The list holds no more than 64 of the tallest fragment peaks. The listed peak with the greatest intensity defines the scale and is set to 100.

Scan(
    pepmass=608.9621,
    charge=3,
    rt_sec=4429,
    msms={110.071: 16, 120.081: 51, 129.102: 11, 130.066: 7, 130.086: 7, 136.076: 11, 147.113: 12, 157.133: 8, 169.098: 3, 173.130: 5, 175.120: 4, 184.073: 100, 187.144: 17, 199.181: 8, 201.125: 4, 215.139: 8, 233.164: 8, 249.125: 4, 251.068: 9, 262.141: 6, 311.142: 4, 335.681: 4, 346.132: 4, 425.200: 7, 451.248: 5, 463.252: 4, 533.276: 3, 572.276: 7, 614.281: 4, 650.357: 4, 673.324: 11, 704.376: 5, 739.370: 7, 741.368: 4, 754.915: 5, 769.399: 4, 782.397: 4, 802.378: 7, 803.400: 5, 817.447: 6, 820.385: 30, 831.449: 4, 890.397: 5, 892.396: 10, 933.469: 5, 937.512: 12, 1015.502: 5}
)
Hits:
1) LTSEEFNAIFTFYDK (99%)
Mods: none
Elemental formula: C86H121N17O27
Theoretical neutral mass: 1823.8618 Da
Matched intensity: 42%
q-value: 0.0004
Fragment annotation:
m/z 120.081: immonium F
m/z 129.102: y1-H2O
m/z 130.086: y1-NH3
m/z 136.076: immonium Y
m/z 147.113: y1
m/z 187.144: a2
m/z 215.139: b2
m/z 262.141: y2
m/z 425.200: y3
m/z 572.276: y4
m/z 673.324: y5
m/z 802.378: y6-H2O
m/z 820.385: y6
m/z 892.396: b8
m/z 933.469: y7

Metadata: Organisms in this study: Homo sapiens and Mus musculus. Sample details: strain: C57BL/6; material: cerebellum; genotype: Sacs knockout; extract: whole tissue lysate (8 M urea); method: Orbitrap Exploris 480. The digest was prepared with trypsin. Fragmentation: HCD.